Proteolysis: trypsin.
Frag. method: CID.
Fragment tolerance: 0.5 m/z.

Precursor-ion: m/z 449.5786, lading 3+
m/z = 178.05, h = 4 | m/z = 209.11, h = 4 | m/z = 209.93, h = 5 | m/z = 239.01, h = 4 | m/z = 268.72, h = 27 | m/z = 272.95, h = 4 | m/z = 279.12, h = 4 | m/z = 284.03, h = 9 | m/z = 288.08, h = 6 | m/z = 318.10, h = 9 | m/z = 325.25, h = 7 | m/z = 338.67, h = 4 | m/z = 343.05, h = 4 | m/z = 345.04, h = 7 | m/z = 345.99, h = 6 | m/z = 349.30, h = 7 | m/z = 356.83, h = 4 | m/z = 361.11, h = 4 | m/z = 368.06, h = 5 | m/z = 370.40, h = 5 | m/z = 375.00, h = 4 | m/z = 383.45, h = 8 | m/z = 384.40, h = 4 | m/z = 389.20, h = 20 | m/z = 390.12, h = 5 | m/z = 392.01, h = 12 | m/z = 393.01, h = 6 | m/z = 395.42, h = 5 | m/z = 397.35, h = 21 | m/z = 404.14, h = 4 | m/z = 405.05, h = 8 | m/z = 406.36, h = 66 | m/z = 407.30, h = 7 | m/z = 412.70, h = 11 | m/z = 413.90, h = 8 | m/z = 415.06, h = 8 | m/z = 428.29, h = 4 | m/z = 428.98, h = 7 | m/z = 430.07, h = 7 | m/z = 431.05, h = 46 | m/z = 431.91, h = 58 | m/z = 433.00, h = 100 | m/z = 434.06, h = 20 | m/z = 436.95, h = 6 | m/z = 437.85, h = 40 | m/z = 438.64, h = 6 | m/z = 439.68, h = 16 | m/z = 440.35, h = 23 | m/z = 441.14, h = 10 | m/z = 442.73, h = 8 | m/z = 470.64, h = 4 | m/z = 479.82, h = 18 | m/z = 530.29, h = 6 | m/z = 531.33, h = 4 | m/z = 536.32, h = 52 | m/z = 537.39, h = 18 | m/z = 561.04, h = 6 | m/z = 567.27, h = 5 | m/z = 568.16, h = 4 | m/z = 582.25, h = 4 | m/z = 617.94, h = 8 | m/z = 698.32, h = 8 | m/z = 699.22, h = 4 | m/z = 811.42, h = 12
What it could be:
1. QHFVDALFTLR (high)
Formula: C63H95N17O16
Calculated monoisotopic mass: 1345.7143 Da
Precursor neutral mass: 1345.714 Da
Explained peaks: y3 = 389.20, y4 = 536.32, y4²⁺ = 268.72, y5²⁺ = 325.25, b6 = 698.32, b7 = 811.42, b7²⁺ = 406.36, b8²⁺ = 479.82, b9²⁺ = 530.29, b7-H2O²⁺ = 397.35, y3 iso1 = 390.12, y4 iso1 = 537.39, b6 iso1 = 699.22